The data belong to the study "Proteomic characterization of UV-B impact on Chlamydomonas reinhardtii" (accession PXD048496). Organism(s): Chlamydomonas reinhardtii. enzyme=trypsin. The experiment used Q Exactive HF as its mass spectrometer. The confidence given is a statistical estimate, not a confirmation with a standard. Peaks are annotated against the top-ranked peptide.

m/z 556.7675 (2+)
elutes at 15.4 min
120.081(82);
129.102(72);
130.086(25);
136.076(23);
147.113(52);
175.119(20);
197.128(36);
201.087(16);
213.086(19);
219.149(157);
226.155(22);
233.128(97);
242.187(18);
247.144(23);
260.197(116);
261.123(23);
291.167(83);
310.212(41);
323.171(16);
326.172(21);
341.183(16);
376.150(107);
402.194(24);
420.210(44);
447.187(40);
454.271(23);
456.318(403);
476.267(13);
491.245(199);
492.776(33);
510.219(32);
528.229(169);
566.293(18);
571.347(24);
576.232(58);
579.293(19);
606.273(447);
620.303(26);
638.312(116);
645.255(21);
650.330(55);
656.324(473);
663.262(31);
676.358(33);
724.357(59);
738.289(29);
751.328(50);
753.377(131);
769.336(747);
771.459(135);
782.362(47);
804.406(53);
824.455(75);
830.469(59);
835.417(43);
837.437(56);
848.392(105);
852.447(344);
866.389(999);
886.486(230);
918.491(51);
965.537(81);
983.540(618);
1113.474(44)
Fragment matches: {"147.113": "y1 +K", "291.167": "y3 +SG", "420.210": "y4 +E", "491.245": "y5 +A", "606.273": "y6 +D", "769.336": "y7 +Y", "866.389": "y8 +P", "247.144": "b2 +FV", "129.102": "y1-H2O", "130.086": "y1-NH3", "402.194": "y4-H2O", "751.328": "y7-H2O", "219.149": "a2", "197.128": "VP internal", "201.087": "AE internal", "233.128": "PY-CO internal", "261.123": "PY internal", "376.150": "PYD internal", "447.187": "PYDA internal", "576.232": "PYDAE internal", "663.262": "PYDAES internal", "120.081": "immonium F", "136.076": "immonium Y"}
Call: FVPYDAESGK - firm, 99%
Mods: none
Formula: C51H73N11O17
Monoisotopic mass: 1111.5186 Da
Explained intensity: 47%
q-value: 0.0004
From protein: Uncharacterized protein (CHLRE_12g510400v5, A8IKN8)
Observed mass: 1111.520 Da
Likely interfering peptide: KPDLSDPVLK (2+, m/z 556.32): b2 226.155, y2 260.197, b3 341.183, y4 456.318, y5 571.347, b6 656.324, b7 753.377, y7 771.459, b8 852.447, y8 886.486, y9 983.540